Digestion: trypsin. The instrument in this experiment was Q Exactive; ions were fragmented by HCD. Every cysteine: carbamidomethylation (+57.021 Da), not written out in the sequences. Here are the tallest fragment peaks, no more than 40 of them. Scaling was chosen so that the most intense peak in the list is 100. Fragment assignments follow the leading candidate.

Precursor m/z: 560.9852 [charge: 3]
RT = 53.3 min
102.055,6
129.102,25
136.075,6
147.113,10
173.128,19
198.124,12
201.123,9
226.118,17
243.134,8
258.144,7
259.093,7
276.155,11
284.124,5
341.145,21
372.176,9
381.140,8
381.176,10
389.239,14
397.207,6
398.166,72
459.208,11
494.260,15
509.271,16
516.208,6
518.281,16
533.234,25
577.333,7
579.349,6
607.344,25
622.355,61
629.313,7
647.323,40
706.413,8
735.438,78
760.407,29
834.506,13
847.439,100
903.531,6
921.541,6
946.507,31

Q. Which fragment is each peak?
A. 147.113 = y1, 276.155 = y2, 389.239 = y3, 518.281 = y4, 647.323 = y5, 760.407 = y6, 847.439 = y7, 946.507 = y8, 509.271 = b5, 622.355 = b6, 735.438 = b7, 834.506 = b8, 921.541 = b9, 129.102 = y1-H2O, 258.144 = y2-H2O, 629.313 = y5-H2O, 903.531 = b9-H2O, 173.128 = internal-SL-CO, 201.123 = internal-SL, 243.134 = internal-EL, 259.093 = internal-EE, 284.124 = internal-PGE, 372.176 = internal-LEE, 381.176 = internal-PPGE, 397.207 = internal-PGEL, 459.208 = internal-SLEE, 494.260 = internal-PPGEL, 607.344 = internal-PPGELL, 102.055 = imm(E)

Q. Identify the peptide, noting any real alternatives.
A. KPPGELLVSLEELEK
Confidence in the match: 99%
Could also be: none found

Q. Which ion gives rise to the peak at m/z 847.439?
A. Peak at m/z 847.439, assigned y7: the last 7 residues (SLEELEK), charge 1+.

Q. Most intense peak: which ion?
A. The ion y7 gives the peak at m/z 847.439; it corresponds to the last 7 residues (SLEELEK), charge 1+.